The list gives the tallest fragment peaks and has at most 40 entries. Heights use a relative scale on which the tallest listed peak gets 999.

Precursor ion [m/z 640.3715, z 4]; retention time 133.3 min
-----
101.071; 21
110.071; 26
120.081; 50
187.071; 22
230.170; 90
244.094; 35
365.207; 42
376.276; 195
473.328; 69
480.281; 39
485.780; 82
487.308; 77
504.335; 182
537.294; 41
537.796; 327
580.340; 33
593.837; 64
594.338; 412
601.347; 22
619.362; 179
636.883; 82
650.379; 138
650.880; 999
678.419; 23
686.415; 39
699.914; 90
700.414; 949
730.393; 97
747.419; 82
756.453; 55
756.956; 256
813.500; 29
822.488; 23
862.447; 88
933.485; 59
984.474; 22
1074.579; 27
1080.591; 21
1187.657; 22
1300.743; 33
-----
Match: [+229.1629]-K[+229.1629]EQDDLLVLLADQDQK[+229.1629]
Confidence: 99%
Alternatives: -
Modifications: a TMT 6/10/11-plex tag on the N-terminus, a TMT 6/10/11-plex tag on K1 and a TMT 6/10/11-plex tag on K16; Calculated mass: 2557.4572 Da; Precursor error: -0.1 ppm; Explained intensity: 83%; Cleavages seen: 12 of 15; Observed mass: 2557.457 Da; Order not fixed by the main ion series: K1-D4
Fragment assignments:
-----
101.071; 21 = immonium Q
110.071; 26 = ?
120.081; 50 = ?
187.071; 22 = int. AD
230.170; 90 = tag ion
244.094; 35 = int. QD
365.207; 42 = y4-H2O++
376.276; 195 = y1
473.328; 69 = ?
480.281; 39 = b4++
485.780; 82 = ?
487.308; 77 = y2-NH3
504.335; 182 = y2
537.294; 41 = ?
537.796; 327 = b5++
580.340; 33 = ?
593.837; 64 = ?
594.338; 412 = b6++
601.347; 22 = y3-H2O
619.362; 179 = y3
636.883; 82 = ?
650.379; 138 = ?
650.880; 999 = b7++
678.419; 23 = ?
686.415; 39 = ?
699.914; 90 = ?
700.414; 949 = b8++
730.393; 97 = y4-NH3
747.419; 82 = y4
756.453; 55 = ?
756.956; 256 = b9++
813.500; 29 = b10++
822.488; 23 = ?
862.447; 88 = y5
933.485; 59 = y6
984.474; 22 = ?
1074.579; 27 = b5
1080.591; 21 = ?
1187.657; 22 = ?
1300.743; 33 = b7
-----

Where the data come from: The sample originates from Felis catus. Experimental condition: material: kidney medulla. Peptides were produced with trypsin as the protease. The mass spectrometer was Orbitrap Fusion Lumos.